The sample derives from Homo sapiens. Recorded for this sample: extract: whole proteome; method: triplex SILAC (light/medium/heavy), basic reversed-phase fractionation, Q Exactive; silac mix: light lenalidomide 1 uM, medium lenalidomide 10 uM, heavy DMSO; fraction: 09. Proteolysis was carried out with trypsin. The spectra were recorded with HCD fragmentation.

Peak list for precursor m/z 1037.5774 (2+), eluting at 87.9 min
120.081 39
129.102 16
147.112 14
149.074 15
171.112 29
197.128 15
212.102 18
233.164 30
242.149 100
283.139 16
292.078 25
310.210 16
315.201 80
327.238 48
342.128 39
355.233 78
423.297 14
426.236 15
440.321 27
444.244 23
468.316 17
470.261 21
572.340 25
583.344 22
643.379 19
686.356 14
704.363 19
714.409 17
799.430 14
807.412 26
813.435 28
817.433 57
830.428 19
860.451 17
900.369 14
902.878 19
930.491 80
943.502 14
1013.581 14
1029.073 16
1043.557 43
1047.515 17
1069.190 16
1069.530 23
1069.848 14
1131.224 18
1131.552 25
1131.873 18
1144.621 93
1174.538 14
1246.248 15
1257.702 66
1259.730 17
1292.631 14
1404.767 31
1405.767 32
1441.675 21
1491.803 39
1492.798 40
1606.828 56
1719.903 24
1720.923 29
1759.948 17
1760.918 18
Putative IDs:
1. LGALLDSFITISEAAKEPAK [almost certain]
Modified residues: none
Theoretical neutral mass: 2073.1358 Da
Error: +2.2 ppm
Neutral mass: 2073.140 Da
Order not fixed by the main ion series: L1-G2, S12-E13, P18-A19
Ions assigned:
120.081 39 imm. F
129.102 16 y1-H2O
147.112 14 y1
149.074 15 ?
171.112 29 b2
197.128 15 ?
212.102 18 ?
233.164 30 ?
242.149 100 b3
283.139 16 ?
292.078 25 ?
310.210 16 ?
315.201 80 y3
327.238 48 a4
342.128 39 ?
355.233 78 b4
423.297 14 ?
426.236 15 y4-H2O
440.321 27 a5
444.244 23 y4
468.316 17 b5
470.261 21 ?
572.340 25 y5
583.344 22 b6
643.379 19 y6
686.356 14 ?
704.363 19 ?
714.409 17 y7
799.430 14 b8-H2O
807.412 26 ?
813.435 28 ?
817.433 57 b8
830.428 19 ?
860.451 17 y16++
900.369 14 ?
902.878 19 ?
930.491 80 y9
943.502 14 y18-H2O++
1013.581 14 ?
1029.073 16 prec-NH3++
1043.557 43 y10
1047.515 17 ?
1069.190 16 ?
1069.530 23 ?
1069.848 14 ?
1131.224 18 ?
1131.552 25 ?
1131.873 18 ?
1144.621 93 y11
1174.538 14 ?
1246.248 15 ?
1257.702 66 y12
1259.730 17 ?
1292.631 14 ?
1404.767 31 y13
1405.767 32 y13 M+1
1441.675 21 ?
1491.803 39 y14
1492.798 40 y14 M+1
1606.828 56 y15
1719.903 24 y16
1720.923 29 ?
1759.948 17 b17
1760.918 18 ?